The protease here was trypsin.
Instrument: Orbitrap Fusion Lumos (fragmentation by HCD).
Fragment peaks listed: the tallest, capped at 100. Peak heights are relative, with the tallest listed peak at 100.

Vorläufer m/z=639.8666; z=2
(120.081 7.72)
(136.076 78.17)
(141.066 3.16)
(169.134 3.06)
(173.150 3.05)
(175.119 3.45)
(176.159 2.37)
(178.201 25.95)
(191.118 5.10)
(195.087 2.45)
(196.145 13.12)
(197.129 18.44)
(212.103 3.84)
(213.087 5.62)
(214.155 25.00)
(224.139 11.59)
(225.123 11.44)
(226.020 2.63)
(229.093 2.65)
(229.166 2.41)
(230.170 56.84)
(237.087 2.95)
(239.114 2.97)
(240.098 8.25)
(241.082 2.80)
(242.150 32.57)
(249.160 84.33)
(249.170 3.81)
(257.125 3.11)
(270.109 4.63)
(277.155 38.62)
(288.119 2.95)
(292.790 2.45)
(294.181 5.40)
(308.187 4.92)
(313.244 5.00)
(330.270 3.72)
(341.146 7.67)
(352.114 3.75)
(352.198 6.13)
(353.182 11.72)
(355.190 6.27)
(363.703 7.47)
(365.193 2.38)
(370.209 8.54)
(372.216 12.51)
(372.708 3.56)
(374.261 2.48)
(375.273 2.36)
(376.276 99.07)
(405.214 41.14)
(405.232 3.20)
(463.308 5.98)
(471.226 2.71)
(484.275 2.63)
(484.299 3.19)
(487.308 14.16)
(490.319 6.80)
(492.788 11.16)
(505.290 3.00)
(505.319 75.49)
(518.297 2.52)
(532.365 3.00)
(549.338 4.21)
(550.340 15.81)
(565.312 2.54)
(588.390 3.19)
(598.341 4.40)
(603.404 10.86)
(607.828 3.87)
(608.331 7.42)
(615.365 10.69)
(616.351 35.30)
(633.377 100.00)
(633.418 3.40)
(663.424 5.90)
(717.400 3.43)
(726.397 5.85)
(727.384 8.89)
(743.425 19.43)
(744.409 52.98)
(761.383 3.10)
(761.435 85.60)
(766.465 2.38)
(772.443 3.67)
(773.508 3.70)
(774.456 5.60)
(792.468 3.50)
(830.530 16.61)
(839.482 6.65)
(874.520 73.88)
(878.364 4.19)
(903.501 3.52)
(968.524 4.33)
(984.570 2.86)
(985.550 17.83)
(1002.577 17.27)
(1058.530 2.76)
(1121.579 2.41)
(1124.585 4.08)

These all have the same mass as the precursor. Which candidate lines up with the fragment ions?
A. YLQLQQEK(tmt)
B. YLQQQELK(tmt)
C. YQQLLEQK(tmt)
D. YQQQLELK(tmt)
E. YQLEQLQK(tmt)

Result: A, YLQLQQEK(tmt). Matched b and y ions per candidate: 9 for A, 5 for B, 2 for C, 1 for D and 3 for E.

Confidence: 99%
Ions assigned:
  376.276 y1 +K(tmt)
  505.319 y2 +E
  633.377 y3 +Q
  761.435 y4 +Q
  874.520 y5 +L
  1002.577 y6 +Q
  277.155 b2 +YL
  405.214 b3 +Q
  518.297 b4 +L
  487.308 y2-H2O
  615.365 y3-H2O
  616.351 y3-NH3
  743.425 y4-H2O
  744.409 y4-NH3
  372.216 y4-H2O^2
  372.708 y4-NH3^2
  984.570 y6-H2O
  985.550 y6-NH3
  492.788 y6-H2O^2
  249.160 a2
  214.155 int. LQ-CO
  242.150 int. LQ
  257.125 int. QQ
  370.209 int. QLQ
  136.076 Y immonium
  230.170 tag ion